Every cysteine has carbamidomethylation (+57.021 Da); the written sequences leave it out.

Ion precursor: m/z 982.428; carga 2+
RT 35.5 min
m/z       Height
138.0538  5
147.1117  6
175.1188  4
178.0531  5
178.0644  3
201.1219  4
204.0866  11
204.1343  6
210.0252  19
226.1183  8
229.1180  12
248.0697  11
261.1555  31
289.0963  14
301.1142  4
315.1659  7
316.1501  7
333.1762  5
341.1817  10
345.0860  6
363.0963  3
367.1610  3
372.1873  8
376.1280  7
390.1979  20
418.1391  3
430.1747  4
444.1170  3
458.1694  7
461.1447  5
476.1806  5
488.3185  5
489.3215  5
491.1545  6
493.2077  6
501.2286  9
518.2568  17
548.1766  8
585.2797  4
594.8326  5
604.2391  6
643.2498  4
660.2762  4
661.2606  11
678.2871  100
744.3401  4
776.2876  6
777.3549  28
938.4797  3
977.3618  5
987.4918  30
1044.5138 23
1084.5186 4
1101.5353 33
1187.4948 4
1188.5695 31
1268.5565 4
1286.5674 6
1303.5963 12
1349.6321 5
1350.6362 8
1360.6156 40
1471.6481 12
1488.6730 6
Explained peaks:
- 678.2871: y6
- 1360.6156: y14
- 1101.5353: y11
- 261.1555: y3
- 1188.5695: y12
- 987.4918: y9
- 777.3549: y7
- 1044.5138: y10
- 390.1979: y4
- 518.2568: y5
- 289.0963: CQ internal
- 1471.6481: y15-NH3
- 1303.5963: y13
- 229.1180: b2
- 661.2606: b6
- 248.0697: SC internal
- 501.2286: y5-NH3
- 372.1873: y4-H2O
- 376.1280: SCQ internal
- 458.1694: b4-H2O
- 316.1501: b3
- 1488.6730: y15
- 1286.5674: b13
- 147.1117: y1
- 345.0860: DSC-H2O internal
- 604.2391: b5
- 776.2876: b7
- 491.1545: DSCQ internal
- 204.1343: y2
- 461.1447: CQGD internal
- 476.1806: b4
- 977.3618: b10
- 660.2762: y6-H2O
- 1084.5186: y11-NH3
- 1187.4948: b12
- 643.2498: b6-H2O
- 301.1142: QGD internal
- 201.1219: a2
- 1268.5565: b13-H2O
- 418.1391: CQE internal
- 363.0963: DSC internal
Match: IDSCQGDSGGPLVCQEGGK
Est. probability: 99%
Mods: only the fixed ones
Elemental formula: C77H126N24O32S2
Calculated mass: 1962.8411 Da
Share of listed intensity explained: 80%
Bonds covered: 16 of 18
From protein: Peptidase S1 domain-containing protein (PLOB_00020214, A0ABN8RFY5)
Position in protein: 1354-1372
Protein's organism: Porites lobata
Measured neutral mass: 1962.841 Da
Order not shown by the fragments: I1-D2, P11-L12

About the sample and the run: organism=Porites lobata. Recorded for this sample: material: coral fragment; extract: host S9 post-mitochondrial protein fraction, tryptic digest. The enzyme used for digestion was trypsin. Measured on Q Exactive (HCD).